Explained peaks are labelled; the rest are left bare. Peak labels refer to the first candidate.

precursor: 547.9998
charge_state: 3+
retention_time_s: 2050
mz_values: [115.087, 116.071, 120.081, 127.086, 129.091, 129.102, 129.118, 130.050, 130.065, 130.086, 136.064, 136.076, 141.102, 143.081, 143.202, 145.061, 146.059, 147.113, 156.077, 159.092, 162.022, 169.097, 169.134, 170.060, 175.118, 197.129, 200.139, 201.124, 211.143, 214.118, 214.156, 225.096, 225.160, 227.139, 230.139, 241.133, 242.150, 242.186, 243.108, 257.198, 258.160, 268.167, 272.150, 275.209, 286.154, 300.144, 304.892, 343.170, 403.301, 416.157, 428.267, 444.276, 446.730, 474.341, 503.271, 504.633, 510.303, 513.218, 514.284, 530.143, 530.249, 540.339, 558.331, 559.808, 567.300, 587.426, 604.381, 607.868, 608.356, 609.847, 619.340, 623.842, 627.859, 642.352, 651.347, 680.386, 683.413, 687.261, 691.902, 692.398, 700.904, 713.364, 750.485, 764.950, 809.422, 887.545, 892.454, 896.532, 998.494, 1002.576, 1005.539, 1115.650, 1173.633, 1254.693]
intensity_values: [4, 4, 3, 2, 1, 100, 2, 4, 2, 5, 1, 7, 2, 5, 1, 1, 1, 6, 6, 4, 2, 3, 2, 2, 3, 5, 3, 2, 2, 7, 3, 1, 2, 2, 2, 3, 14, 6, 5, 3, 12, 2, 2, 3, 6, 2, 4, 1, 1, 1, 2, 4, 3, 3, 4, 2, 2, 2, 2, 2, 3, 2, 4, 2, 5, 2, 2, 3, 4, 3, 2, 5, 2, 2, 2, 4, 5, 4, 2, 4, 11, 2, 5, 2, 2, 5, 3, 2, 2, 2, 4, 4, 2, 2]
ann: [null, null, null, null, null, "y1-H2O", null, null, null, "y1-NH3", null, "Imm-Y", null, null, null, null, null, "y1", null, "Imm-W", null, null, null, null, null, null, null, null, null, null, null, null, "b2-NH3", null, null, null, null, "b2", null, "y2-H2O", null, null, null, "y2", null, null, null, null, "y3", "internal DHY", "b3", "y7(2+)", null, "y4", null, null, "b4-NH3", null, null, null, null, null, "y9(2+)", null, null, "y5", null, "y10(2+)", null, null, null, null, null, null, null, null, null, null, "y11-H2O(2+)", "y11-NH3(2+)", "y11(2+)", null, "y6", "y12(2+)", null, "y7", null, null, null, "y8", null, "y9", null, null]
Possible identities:
#1 LKWVLDHYLAKKK [firm]
Modified residues: none
Monoisotopic mass: 1640.9766 Da
Precursor error: +0.6 ppm
Share of listed intensity explained: 48%
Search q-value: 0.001
Organism: Hermetia illucens
Precursor neutral mass: 1640.978 Da

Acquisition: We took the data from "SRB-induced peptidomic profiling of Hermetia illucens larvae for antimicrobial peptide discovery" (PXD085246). The biological material was derived from Hermetia illucens. Sample details: material: whole larvae; time: fifth-instar larvae, 24 h after challenge; treatment: untreated control; extract: 8 M urea lysate, ultrafiltration filtrate (peptides). Sample preparation did not include digestion with a protease. Tandem mass spectra were obtained on Q Exactive HF-X by means of HCD fragmentation.